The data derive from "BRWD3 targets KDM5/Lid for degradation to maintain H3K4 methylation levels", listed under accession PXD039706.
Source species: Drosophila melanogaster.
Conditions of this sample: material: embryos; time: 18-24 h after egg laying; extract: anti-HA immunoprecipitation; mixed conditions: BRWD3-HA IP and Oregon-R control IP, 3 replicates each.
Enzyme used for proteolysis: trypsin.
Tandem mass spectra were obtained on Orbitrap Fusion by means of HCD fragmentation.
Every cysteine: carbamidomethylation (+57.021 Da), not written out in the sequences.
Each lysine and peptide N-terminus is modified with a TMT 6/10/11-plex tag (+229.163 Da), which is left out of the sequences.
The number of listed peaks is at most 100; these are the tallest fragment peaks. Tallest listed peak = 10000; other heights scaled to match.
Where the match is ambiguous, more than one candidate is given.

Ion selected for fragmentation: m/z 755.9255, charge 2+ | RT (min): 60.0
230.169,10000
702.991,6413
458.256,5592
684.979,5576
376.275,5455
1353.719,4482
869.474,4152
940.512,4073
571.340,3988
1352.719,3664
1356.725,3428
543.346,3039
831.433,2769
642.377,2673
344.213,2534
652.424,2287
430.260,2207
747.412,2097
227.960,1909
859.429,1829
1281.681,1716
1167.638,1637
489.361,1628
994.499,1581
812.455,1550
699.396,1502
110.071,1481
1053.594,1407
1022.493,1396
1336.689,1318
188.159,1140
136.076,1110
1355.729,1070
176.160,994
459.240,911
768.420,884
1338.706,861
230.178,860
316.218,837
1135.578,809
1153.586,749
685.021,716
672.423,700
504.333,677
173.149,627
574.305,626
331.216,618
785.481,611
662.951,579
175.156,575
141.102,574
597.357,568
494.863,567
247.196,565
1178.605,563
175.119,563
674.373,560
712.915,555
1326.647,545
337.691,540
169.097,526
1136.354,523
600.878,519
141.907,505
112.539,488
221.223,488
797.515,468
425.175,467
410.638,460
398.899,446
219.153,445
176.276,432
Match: NNLAGCYLK (99%)
Matched intensity: 55%; Cleavages seen: 8 of 8; From protein: Kinesin light chain (Klc, P46824); Species: Drosophila melanogaster; Order not fixed by the main ion series: none
Peak identities: 376.275: y1, 489.361: y2, 652.424: y3, 812.455: y4, 869.474: y5, 940.512: y6, 1053.594: y7, 1167.638: y8, 344.213: b1, 458.256: b2, 571.340: b3, 642.377: b4, 699.396: b5, 859.429: b6, 1022.493: b7, 1135.578: b8, 316.218: a1, 430.260: a2, 543.346: a3, 831.433: a6, 994.499: a7, 747.412: precursor-17^2, 136.076: immonium Y, 230.169: intact tag